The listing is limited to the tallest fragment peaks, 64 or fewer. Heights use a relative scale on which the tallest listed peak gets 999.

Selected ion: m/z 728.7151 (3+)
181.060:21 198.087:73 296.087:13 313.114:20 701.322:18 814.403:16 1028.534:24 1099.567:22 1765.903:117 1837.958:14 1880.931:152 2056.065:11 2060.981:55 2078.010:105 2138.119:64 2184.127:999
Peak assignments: none made
Proposed sequence: not identified

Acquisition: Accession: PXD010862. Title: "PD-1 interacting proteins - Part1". In terms of species, the sample is from Mus musculus. Sample details: material: CD4+ effector T cells; extract: Strep-Tactin affinity purification of PD-1 complexes. Digestion protease: trypsin. The spectra were recorded on Orbitrap Fusion Lumos. Multiply charged fragments may be listed at their singly charged m/z, since the data were charge-deconvoluted.